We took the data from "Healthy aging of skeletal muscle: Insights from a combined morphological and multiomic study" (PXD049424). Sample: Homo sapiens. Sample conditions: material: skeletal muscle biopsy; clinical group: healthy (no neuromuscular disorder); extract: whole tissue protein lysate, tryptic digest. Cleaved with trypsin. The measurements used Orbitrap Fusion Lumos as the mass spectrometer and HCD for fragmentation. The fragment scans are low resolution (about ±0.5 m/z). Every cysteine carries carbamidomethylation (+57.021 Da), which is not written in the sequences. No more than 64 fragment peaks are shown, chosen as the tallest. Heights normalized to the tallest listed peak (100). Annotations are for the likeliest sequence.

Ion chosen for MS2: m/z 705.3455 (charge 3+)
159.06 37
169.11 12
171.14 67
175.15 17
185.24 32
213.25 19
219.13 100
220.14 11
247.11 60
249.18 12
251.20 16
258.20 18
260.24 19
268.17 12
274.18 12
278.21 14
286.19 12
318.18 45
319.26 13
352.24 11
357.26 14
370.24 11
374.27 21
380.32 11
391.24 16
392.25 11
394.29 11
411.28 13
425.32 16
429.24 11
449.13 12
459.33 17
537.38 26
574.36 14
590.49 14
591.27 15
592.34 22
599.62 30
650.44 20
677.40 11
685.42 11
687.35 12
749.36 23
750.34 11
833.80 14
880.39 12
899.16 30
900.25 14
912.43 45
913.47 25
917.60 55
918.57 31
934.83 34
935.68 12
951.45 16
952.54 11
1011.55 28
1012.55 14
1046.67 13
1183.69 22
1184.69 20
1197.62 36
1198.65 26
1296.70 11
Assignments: 219.13 a2, 247.11 b2, 260.24 y2, 318.18 b3, 357.26 y3-NH3 or b9 3+, 374.27 y3, 449.13 b4, 459.33 y8 2+, 537.38 y4, 590.49 b10-H2O 2+, 592.34 y10 2+, 599.62 b10 2+ or y15 3+, 650.44 y5, 749.36 y6, 750.34 y6 isotope, 833.80 y14 2+, 899.16 y15 2+, 917.60 y8, 918.57 y8 isotope, 934.83 y16 2+, 1046.67 y9, 1183.69 y10, 1184.69 y10 isotope, 1197.62 b10, 1198.65 b10 isotope, 1296.70 y11
Assignment: DMAMMTHLHEPAVLYNLK
Estimated probability: 0.99
Mods: none; Elemental formula: C93H148N24O26S3; Calculated mass: 2113.0159 Da; Explained intensity: 52%; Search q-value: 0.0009; Termini: one end was not made by the enzyme; Residues the ladder does not order: D1-M2, M5-H7, P11-A12, L17-K18